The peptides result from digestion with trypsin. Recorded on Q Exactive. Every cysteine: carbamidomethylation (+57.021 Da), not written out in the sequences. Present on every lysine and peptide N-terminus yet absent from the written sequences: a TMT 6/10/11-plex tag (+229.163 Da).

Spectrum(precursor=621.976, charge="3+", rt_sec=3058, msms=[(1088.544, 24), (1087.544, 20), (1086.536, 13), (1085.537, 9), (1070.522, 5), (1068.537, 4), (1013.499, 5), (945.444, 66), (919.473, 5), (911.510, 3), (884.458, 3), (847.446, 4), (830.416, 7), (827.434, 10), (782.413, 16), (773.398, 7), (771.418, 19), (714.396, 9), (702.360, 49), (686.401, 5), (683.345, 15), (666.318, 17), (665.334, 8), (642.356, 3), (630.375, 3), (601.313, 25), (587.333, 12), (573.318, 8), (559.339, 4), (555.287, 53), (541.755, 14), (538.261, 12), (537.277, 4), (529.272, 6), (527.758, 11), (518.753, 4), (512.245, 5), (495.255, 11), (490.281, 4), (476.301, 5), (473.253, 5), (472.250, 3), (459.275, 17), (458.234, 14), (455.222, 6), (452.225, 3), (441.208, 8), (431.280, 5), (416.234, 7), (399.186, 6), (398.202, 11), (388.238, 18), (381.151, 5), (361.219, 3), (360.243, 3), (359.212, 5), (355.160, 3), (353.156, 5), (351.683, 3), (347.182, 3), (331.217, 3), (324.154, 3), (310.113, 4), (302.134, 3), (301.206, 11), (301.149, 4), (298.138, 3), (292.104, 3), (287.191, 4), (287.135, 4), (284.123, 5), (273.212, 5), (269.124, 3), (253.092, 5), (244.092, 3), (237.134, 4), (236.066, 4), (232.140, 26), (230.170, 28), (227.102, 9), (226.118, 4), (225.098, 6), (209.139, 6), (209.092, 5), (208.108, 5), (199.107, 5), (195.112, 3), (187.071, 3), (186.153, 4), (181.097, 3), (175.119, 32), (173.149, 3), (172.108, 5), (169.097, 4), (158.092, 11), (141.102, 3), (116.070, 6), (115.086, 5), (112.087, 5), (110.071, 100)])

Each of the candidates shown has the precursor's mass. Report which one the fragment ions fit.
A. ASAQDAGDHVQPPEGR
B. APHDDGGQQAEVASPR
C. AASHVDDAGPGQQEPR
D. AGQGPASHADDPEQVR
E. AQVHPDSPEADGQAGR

Answer: A

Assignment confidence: 0.99
Fragment annotation:
H immonium 110.071
R-NH3 immonium 112.087
y1-NH3 158.092
y1 175.119
y3^2 181.097
int. DA 187.071
int. PP 195.112
int. PE-CO 199.107
int. PE-H2O 209.092
int. HV-CO 209.139
int. DH-CO 225.098
int. QP 226.118
int. PE 227.102
whole tag 230.170
y2 232.140
int. HV 237.134
int. QD 244.092
int. DH 253.092
int. SAQ-H2O 269.124
a1 273.212
int. PEG 284.123
int. SAQ 287.135
b1 301.206
int. GDH 310.113
int. PPE 324.154
a2 360.243
int. AGDH 381.151
b2 388.238
a3 431.280
y4-NH3 441.208
y4 458.234
b3 459.275
y5-H2O 537.277
y5-NH3 538.261
b9^2 541.755
y5 555.287
a4 559.339
b4 587.333
y6-H2O 665.334
y6-NH3 666.318
y6 683.345
b5 702.360
b6 773.398
y7 782.413
b7 830.416
y8 919.473
b8 945.444